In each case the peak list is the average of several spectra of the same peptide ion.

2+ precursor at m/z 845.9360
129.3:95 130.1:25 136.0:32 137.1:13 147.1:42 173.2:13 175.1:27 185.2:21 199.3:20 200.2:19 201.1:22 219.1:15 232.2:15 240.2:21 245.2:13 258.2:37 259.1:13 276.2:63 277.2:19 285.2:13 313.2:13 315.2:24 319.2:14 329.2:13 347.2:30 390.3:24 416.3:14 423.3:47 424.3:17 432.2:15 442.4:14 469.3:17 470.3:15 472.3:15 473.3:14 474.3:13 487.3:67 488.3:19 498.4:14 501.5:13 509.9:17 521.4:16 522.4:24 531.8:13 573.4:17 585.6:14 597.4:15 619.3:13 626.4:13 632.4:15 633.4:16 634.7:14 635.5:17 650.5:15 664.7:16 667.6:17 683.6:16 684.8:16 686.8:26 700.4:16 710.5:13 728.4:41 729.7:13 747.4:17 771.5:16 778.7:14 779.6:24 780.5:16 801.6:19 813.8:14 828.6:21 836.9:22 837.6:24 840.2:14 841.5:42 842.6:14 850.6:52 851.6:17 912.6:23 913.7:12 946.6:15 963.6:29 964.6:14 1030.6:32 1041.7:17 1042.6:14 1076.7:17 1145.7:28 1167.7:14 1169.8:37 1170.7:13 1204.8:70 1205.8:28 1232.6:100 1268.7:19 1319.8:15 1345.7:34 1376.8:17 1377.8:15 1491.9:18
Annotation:
147.1	y1
276.2	y2
423.3	y3
522.4	y4
650.5	y5
779.6	y6
850.6	y7
963.6	y8
1076.7	y9
1204.8	y11
1319.8	y12
1376.8	y13
1491.9	y14
315.2	b3
487.3	b5
728.4	b8
841.5	b9
912.6	b10
1041.7	b11
1169.8	b12
1268.7	b13
632.4	y5-H2O
633.4	y5-NH3
946.6	y8-NH3
469.3	b5-H2O
597.4	b7-H2O
710.5	b8-H2O
836.9	prec-H2O^2+
424.3	y3 M+1
488.3	b5 M+1
780.5	y6 M+1
842.6	b9 M+1
851.6	y7 M+1
913.7	b10 M+1
964.6	y8 M+1
1042.6	b11 M+1
1170.7	b12 M+1
1205.8	y11 M+1
1377.8	y13 M+1
Candidate peptides:
  KADGN[+0.9840]GALIAEQVFEK, very high
Monoisotopic mass: 1689.8574 Da; Backbone bonds with an ion: 13 of 15; Order not fixed by the main ion series: K1-A2, G6-A7

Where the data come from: Taxonomy: Zea mays. Fragmentation technique: HCD. Expect fragment mass errors of up to 0.5 m/z.